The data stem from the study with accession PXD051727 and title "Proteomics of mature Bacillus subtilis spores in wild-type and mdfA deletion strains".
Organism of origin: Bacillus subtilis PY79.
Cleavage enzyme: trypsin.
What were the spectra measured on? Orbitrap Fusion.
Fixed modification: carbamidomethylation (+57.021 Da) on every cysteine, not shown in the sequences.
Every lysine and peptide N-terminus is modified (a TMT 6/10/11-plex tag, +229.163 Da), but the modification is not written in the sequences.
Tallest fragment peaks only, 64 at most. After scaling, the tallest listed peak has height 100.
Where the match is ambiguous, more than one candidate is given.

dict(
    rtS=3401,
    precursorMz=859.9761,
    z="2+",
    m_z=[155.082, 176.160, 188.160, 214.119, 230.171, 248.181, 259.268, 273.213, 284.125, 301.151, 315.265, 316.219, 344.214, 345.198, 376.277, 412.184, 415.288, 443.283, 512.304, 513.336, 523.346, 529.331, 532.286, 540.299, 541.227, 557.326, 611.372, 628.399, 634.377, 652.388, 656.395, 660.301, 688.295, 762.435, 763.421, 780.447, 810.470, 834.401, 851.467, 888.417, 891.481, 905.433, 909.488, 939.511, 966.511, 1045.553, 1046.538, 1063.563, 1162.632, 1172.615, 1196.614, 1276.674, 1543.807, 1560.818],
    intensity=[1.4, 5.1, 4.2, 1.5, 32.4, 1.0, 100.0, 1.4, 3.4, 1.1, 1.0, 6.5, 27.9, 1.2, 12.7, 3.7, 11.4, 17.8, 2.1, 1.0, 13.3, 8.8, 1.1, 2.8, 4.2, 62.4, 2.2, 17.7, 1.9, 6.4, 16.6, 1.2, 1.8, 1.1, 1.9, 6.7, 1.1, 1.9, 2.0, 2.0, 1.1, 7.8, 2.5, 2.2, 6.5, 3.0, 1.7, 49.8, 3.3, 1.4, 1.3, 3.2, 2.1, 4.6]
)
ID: NVNVPGEQEFK
Probability correct: 99%
PTMs: only the fixed ones | Precursor mass error: -1.6 ppm | Explained intensity: 71% | Cleavages seen: 10 of 10 | Precursor neutral mass: 1717.938 Da
Fragment matches: 155.082 int. PG | 214.119 int. VN | 230.171 cleaved tag | 284.125 int. PGE | 316.219 a1 | 344.214 b1 | 376.277 y1 | 412.184 int. PGEQ | 415.288 a2 | 443.283 b2 | 523.346 y2 | 529.331 a3 | 532.286 y7++ | 540.299 b3-NH3 | 541.227 int. PGEQE | 557.326 b3 | 628.399 a4 | 634.377 y3-H2O | 652.388 y3 | 656.395 b4 | 688.295 int. PGEQEF | 762.435 y4-H2O | 763.421 y4-NH3 | 780.447 y4 | 810.470 b6 | 851.467 prec-NH3++ | 891.481 y5-H2O | 909.488 y5 | 939.511 b7 | 966.511 y6 | 1045.553 y7-H2O | 1046.538 y7-NH3 | 1063.563 y7 | 1162.632 y8 | 1196.614 b9 | 1276.674 y9